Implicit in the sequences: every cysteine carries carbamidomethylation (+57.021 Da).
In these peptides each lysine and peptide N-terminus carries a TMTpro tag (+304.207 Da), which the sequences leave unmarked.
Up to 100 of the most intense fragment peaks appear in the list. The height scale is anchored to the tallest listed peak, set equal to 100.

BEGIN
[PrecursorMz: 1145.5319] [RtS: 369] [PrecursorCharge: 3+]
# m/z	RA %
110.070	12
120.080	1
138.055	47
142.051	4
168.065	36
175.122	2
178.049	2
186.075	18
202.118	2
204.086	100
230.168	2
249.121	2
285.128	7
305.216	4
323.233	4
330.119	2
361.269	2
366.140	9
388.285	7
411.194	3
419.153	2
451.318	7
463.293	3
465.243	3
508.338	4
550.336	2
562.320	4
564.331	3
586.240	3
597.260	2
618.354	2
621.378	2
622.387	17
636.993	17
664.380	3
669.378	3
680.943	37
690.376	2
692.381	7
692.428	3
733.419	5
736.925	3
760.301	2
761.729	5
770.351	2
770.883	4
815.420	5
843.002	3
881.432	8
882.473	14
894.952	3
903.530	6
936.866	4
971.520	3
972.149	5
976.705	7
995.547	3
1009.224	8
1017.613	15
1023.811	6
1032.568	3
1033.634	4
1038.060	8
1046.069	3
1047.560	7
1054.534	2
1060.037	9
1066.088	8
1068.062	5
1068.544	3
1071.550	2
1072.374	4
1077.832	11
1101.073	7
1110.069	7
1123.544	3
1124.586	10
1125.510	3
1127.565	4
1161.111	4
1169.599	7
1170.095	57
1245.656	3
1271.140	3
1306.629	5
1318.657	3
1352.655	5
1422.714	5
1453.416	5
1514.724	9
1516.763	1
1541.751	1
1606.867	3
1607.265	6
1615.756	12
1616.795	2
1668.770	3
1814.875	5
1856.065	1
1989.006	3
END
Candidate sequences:
#1 CIQAN[Glycan:HexNAc4Hex3]YSLMENGK [90%]
PTMs: an N-glycan of composition HexNAc4Hex3 on N5
Calculated mass: 3433.5760 Da
Share of listed intensity explained: 48%
Backbone bonds with an ion: 8 of 12
From protein: Apolipoprotein D (APOD, P05090)
Position in protein: 61-73
Observed mass: 3433.574 Da
Annotated peaks: 451.32 y1 | 508.34 y2 | 622.39 y3 | 882.47 y5 | 995.55 y6 | 1245.66 y8 | 465.24 b1 | 1054.53 b6 | 1514.72 b10 | 733.42 y4-H2O | 1541.75 y11-NH3 | 770.88 y11-H2O++ | 1123.54 b7-H2O | 1668.77 b12-NH3 | 550.34 a2 | 138.06 ox HexNAc fragment | 168.07 ox HexNAc-2H2O | 186.08 ox HexNAc-H2O | 204.09 ox HexNAc | 366.14 ox HexHexNAc | 1068.54 Y0++ | 1170.10 Y1++ | 1352.66 Y3++ | 305.22 intact tag

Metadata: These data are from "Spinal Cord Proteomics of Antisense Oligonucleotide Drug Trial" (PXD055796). The sample is from Homo sapiens. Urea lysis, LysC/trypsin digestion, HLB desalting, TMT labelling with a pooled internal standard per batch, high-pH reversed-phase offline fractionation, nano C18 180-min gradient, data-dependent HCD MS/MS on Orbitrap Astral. Recorded for this sample: run type: fraction series; material: spinal cord tissue; extract: high-pH reversed-phase peptide fraction; fraction: 86. The protease here was trypsin. The instrument in this experiment was Orbitrap Astral; ions were fragmented by HCD.